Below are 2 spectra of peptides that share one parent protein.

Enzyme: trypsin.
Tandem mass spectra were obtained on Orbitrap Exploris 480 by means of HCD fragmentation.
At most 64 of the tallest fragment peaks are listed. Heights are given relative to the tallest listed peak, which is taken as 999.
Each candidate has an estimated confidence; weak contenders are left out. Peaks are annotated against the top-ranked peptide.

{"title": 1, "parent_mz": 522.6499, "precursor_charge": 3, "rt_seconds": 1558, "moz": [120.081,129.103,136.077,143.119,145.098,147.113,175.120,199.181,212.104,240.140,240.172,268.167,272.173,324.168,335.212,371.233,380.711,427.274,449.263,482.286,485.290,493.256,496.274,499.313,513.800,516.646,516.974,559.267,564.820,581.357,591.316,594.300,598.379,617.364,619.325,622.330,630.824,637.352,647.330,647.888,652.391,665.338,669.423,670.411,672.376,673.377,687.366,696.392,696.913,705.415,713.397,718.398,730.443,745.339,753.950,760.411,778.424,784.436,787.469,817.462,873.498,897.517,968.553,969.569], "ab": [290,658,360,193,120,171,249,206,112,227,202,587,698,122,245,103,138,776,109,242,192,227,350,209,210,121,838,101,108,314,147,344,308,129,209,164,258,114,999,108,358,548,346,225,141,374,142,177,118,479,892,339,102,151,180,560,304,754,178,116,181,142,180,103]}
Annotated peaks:
- y1, 175.120
- y2, 272.173
- y6^2+, 335.212
- internal-GLSL, 371.233
- y8^2+, 427.274
- b9^2+, 449.263
- y4-NH3, 482.286
- b5, 485.290
- y4, 499.313
- prec-H2O^3+, 516.646
- prec-NH3^3+, 516.974
- y5-NH3, 581.357
- y5, 598.379
- b13^2+, 647.888
- y6-NH3, 652.391
- y6, 669.423
- y14-NH3^2+, 696.913
- y14^2+, 705.415
- b7, 713.397
- b8, 784.436
- b9, 897.517
- b10, 968.553
Rank 1: RAGLSLDALAVARPR
Probability: 99%

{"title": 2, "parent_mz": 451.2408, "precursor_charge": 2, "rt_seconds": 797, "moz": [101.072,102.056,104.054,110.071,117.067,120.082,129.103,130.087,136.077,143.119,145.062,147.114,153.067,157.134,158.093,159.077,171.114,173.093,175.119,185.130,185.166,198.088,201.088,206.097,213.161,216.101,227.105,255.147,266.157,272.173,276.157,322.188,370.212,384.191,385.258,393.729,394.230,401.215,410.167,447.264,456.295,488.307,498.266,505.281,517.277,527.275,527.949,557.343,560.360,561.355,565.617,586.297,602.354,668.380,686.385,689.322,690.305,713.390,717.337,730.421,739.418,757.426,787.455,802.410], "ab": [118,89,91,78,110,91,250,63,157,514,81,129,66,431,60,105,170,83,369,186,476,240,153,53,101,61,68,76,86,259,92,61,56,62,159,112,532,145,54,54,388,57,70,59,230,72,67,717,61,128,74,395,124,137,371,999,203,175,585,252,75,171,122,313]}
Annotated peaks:
- Imm-E, 102.056
- a2, 117.067
- b2, 145.062
- y1-NH3, 158.093
- y1, 175.119
- b3-H2O, 198.088
- b3, 216.101
- y2-NH3, 255.147
- y2, 272.173
- y7-H2O^2+, 370.212
- y3, 385.258
- y4, 456.295
- y5, 557.343
- y6-H2O, 668.380
- y6, 686.385
- y7-H2O, 739.418
- y7, 757.426
Rank 1: GSAETALPR
Probability: 99%

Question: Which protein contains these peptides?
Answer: Carbonate dehydratase (C3Y92_15405, A0A4P6HMV4, Solidesulfovibrio carbinolicus).

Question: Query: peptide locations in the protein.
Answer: RAGLSLDALAVARPR (407-421), GSAETALPR (452-460).

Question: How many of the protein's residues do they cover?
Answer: The coverage comes to 24 of 886 residues, or 3%.